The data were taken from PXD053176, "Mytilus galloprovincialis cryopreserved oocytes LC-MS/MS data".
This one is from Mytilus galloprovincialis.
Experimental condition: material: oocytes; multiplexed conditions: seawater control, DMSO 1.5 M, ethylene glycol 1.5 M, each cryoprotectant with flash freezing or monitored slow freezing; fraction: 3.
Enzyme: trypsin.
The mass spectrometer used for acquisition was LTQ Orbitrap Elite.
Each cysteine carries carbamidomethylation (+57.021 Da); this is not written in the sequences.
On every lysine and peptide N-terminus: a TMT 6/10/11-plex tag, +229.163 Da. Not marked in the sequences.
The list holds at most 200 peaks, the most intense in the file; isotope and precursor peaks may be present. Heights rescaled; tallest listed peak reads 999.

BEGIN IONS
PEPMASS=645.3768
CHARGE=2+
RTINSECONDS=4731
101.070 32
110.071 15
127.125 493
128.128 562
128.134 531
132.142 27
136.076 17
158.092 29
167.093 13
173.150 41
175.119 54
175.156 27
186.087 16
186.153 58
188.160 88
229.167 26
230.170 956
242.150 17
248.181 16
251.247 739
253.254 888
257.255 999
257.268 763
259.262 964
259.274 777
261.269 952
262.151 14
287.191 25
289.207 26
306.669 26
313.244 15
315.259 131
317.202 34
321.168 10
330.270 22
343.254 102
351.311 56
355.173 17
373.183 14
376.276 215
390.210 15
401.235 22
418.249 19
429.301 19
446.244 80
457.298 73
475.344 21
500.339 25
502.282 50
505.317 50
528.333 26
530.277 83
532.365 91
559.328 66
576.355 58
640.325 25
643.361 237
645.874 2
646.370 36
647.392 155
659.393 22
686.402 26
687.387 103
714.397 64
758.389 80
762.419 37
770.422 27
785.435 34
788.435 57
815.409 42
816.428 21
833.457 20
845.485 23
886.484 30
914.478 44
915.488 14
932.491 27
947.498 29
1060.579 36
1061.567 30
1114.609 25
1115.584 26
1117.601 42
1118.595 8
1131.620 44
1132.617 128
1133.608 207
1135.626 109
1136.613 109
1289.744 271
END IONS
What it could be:
1) LNADAAEK, fairly high, 90%
Mods: only the fixed ones
Chemical formula: C50[13C]8H98N12[15N]2O18
Calculated mass: 1288.7393 Da
Error: -0.2 ppm
Intensity explained: 34%
Bond coverage: 7 of 7
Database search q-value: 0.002
Residues whose order the peaks leave open: none
Peak annotations:
* 376.276 = y1
* 505.317 = y2
* 576.355 = y3
* 647.392 = y4
* 762.419 = y5
* 833.457 = y6
* 947.498 = y7
* 343.254 = b1
* 457.298 = b2
* 528.333 = b3
* 643.361 = b4
* 714.397 = b5
* 785.435 = b6
* 914.478 = b7
* 559.328 = y3-17
* 816.428 = y6-17
* 315.259 = a1
* 429.301 = a2
* 500.339 = a3
* 686.402 = a5
* 886.484 = a7
* 1289.744 = p
* 230.170 = tag ion
* 127.125 = reporter
* 128.128 = reporter
* 128.134 = reporter
* 915.488 = b7 isotope